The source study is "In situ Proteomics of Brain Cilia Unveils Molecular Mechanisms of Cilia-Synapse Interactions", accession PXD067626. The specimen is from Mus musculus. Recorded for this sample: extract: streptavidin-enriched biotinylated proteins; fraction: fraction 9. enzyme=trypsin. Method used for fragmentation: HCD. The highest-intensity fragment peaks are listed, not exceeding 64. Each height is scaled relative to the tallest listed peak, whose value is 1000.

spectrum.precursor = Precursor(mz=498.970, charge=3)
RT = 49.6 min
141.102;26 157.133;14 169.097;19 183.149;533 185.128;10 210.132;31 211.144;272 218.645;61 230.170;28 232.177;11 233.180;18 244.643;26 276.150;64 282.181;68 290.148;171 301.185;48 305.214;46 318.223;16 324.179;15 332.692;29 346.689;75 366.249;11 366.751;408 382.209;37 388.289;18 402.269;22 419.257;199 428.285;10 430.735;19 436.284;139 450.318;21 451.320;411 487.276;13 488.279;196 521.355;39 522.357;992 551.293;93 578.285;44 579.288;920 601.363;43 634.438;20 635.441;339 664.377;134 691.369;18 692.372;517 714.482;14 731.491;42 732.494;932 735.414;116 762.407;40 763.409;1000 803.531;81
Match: [TMTpro]-NC[Carbamidomethyl]LAPLAK[TMTpro] (0.99)
Modifications: a TMTpro tag on the N-terminus, carbamidomethylation on C2 and a TMTpro tag on K8
Chemical formula: C54[13C]14H117N13[15N]4O17S
Intensity explained: 85%
Bonds covered: 7 of 7
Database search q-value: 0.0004
Precursor neutral mass: 1493.888 Da
Residues the ladder does not order: none
Fragment assignments:
  141.102 int AP-CO
  157.133 int LA-CO
  169.097 int AP
  183.149 int PL-CO
  185.128 int LA
  211.144 int PL
  282.181 int LAP
  305.214 tag ion
  318.223 y3++
  366.751 y4++
  402.269 y5++
  419.257 b1+
  451.320 y1+
  522.357 y2+
  551.293 a2+
  579.288 b2+
  635.441 y3+
  664.377 a3+
  692.372 b3+
  714.482 y4-H2O+
  732.494 y4+
  735.414 a4+
  763.409 b4+
  803.531 y5+